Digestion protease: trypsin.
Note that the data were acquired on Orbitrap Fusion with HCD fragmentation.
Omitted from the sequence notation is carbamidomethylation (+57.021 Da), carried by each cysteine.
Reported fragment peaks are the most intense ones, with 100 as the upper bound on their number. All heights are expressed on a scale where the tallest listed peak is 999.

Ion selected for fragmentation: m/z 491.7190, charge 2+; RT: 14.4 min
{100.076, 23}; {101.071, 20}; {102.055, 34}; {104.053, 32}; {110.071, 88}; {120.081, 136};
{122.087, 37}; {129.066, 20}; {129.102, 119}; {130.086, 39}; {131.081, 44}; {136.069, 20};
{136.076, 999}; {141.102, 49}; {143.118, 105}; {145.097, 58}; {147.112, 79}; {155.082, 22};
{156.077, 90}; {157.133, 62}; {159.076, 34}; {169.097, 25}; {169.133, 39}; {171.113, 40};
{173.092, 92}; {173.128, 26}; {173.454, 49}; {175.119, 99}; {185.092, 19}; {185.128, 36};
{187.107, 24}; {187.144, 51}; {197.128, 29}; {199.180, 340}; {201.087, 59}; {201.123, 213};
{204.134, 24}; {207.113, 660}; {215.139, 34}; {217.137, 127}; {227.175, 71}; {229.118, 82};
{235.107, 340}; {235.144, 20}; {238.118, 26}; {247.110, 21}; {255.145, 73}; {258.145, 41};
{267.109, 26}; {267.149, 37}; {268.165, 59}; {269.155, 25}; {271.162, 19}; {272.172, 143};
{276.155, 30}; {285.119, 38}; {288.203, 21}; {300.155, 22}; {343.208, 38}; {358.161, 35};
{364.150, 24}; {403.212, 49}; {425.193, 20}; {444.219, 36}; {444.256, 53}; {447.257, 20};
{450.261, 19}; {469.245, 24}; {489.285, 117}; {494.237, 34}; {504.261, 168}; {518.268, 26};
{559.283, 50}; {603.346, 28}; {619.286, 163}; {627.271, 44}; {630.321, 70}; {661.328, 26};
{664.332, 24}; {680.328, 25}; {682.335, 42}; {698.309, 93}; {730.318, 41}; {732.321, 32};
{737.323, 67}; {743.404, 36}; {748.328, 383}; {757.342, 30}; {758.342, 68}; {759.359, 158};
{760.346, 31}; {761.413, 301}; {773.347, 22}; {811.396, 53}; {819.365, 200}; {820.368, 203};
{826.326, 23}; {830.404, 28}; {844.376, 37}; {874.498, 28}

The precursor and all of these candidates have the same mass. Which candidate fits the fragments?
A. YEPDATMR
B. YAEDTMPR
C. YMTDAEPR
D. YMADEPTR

The answer is YAEDTMPR, option B. In terms of matched b and y ions, the counts are 2 for A, 9 for B, 3 for C and 2 for D.

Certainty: 0.99
Labelled peaks: imm. E 102.06, imm. M 104.05, imm. Y 136.08, internal AE-CO 173.09, y1 175.12, internal AE 201.09, a2 207.11, b2 235.11, y2-NH3 255.15, y2 272.17, b3 364.15, y3 403.21, y4 504.26, y5 619.29, y6-H2O 730.32, y6 748.33, y7 819.37, y7 M+1 820.37